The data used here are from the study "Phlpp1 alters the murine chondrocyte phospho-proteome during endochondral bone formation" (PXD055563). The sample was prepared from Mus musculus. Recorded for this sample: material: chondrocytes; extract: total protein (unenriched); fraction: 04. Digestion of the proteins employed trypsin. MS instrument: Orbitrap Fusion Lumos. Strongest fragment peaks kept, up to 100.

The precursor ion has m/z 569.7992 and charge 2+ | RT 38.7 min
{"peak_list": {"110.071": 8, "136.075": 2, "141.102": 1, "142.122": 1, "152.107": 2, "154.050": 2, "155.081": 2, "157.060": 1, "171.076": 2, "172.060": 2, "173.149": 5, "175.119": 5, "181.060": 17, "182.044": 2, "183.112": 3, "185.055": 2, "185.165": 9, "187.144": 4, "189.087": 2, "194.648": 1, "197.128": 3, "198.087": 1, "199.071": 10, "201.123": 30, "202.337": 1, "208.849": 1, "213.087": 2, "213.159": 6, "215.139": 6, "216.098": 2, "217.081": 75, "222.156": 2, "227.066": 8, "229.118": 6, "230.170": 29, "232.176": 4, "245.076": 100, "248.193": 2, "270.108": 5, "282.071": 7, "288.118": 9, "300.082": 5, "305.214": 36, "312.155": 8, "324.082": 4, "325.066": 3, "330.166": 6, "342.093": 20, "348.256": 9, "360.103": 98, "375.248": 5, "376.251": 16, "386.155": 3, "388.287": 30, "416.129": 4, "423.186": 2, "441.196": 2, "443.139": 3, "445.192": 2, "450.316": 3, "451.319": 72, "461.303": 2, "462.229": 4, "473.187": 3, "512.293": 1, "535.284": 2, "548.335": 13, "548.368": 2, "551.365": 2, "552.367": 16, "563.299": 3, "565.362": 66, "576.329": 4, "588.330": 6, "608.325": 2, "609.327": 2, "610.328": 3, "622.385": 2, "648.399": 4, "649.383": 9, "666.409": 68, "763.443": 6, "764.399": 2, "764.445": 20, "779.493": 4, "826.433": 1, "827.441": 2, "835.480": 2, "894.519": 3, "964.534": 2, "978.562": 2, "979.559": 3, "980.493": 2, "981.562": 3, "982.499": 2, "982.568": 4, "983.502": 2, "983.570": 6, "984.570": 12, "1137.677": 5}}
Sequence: DEDLTNK[TMTpro] 0.99
Monoisotopic mass: 1137.5838 Da | Error: +0.0 ppm | Explained intensity: 64% | Backbone bonds with an ion: 5 of 6 | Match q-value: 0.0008 | Organism: Mus musculus | Neutral mass: 1137.584 Da
Annotation: 187.144 [LT-CO internal], 197.128 [LT-H2O internal], 198.087 [TN-H2O internal], 201.123 [DL-CO internal], 215.139 [LT internal], 216.098 [TN internal], 217.081 [a2], 227.066 [b2-H2O], 229.118 [DL internal], 245.076 [b2], 305.214 [whole tag], 312.155 [DLT-H2O internal], 330.166 [DLT internal], 342.093 [b3-H2O], 360.103 [b3], 445.192 [a4], 451.319 [y1], 473.187 [b4], 548.335 [y2-NH3], 565.362 [y2], 648.399 [y3-H2O], 649.383 [y3-NH3], 666.409 [y3], 779.493 [y4], 894.519 [y5]